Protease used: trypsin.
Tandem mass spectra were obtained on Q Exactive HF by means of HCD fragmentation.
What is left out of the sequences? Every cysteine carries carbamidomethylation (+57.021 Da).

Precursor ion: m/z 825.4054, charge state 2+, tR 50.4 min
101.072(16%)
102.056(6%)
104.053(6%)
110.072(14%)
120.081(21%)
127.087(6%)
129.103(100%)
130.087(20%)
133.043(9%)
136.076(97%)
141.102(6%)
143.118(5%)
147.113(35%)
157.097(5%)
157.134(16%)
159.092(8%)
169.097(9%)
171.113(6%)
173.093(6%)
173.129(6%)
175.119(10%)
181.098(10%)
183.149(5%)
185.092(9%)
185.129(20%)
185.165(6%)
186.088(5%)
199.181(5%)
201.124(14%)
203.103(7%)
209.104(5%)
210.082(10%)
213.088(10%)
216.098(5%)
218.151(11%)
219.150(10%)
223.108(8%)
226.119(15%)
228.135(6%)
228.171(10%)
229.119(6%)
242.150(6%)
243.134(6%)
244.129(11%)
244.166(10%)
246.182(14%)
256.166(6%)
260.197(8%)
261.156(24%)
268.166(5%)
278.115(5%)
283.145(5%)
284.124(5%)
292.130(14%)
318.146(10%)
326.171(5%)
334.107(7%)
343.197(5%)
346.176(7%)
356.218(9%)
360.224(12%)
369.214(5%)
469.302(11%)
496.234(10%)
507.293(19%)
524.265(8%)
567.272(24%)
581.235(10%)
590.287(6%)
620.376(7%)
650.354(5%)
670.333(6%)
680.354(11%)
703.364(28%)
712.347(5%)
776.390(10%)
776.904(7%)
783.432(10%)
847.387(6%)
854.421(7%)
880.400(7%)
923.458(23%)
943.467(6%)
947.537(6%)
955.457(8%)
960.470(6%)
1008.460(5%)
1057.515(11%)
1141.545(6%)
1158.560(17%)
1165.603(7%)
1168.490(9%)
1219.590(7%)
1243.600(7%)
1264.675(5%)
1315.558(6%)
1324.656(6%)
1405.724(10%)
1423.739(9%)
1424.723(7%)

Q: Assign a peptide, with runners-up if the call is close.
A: LSYQTNCYLFVNK [99%]

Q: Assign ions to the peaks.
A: 101.072 -> immonium Q, 120.081 -> immonium F, 129.103 -> y1-H2O+, 130.087 -> y1-NH3+, 133.043 -> immonium C(cam), 136.076 -> immonium Y, 147.113 -> y1+, 173.129 -> a2+, 201.124 -> b2+, 244.129 -> y2-NH3+, 261.156 -> y2+, 343.197 -> y3-NH3+, 346.176 -> b3-H2O+, 360.224 -> y3+, 507.293 -> y4+, 620.376 -> y5+, 943.467 -> y7+, 1057.515 -> y8+, 1141.545 -> y9-NH3+, 1158.560 -> y9+
Probable second peptide in the scan: ATYFCQNFDEDIK (2+, m/z 825.86): 173.093 -> b2+, 260.197 -> y2+, 880.400 -> y7+, 1008.460 -> y8+, 1168.490 -> y9+, 1315.558 -> y10+